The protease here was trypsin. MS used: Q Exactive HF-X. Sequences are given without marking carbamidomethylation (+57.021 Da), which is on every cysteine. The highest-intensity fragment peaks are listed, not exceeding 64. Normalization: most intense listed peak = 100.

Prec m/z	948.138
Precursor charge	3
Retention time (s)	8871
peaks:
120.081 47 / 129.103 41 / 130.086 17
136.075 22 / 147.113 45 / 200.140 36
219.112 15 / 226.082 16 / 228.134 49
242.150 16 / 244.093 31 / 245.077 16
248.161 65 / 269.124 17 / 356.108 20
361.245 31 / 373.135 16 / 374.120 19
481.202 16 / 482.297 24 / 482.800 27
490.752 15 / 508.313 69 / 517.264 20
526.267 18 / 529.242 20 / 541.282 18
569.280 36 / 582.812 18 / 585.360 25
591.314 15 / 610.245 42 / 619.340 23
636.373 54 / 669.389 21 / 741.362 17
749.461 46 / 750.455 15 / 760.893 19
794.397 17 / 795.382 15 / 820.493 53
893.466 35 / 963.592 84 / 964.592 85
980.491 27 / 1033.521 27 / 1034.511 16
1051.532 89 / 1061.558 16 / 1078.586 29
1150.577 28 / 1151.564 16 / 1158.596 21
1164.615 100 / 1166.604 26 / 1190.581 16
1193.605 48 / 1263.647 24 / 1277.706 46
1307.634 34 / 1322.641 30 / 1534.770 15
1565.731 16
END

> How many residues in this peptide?
25 amino acid residues.

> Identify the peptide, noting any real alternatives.
AFVNHPQVSALLNEEDEEALQFLTK
Confidence: fairly high
Runners-up: n/a

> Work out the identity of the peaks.
m/z 120.081: immonium F
m/z 129.103: y1-H2O
m/z 130.086: y1-NH3
m/z 147.113: y1
m/z 200.140: internal QV-CO
m/z 219.112: b2
m/z 226.082: internal NE-H2O
m/z 228.134: internal QV
m/z 242.150: internal LQ
m/z 244.093: internal NE
m/z 245.077: internal ED
m/z 248.161: y2
m/z 356.108: internal EED-H2O
m/z 361.245: y3
m/z 373.135: internal NEE
m/z 374.120: internal EED
m/z 490.752: b9^2+
m/z 508.313: y4
m/z 517.264: b10-H2O^2+
m/z 526.267: b10^2+
m/z 569.280: b5
m/z 582.812: b11^2+
m/z 619.340: y5-NH3
m/z 636.373: y5
m/z 749.461: y6
m/z 760.893: b14^2+
m/z 794.397: b7
m/z 820.493: y7
m/z 893.466: b8
m/z 980.491: b9
m/z 1033.521: b10-H2O
m/z 1034.511: b10-NH3
m/z 1051.532: b10
m/z 1061.558: y9-NH3
m/z 1078.586: y9
m/z 1164.615: b11
m/z 1193.605: y10
m/z 1277.706: b12
m/z 1322.641: y11
m/z 1565.731: y13

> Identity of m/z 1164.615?
Assignment for m/z 1164.615: b11, i.e. the first 11 residues (AFVNHPQVSAL), charge 1+.

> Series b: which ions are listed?
b2, b5, b7, b8, b9, b10, b11, b12 and b14.

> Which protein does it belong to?
SET protein (DPMN_149812, A0A9D4FEH6, Dreissena polymorpha), residues 60 to 84.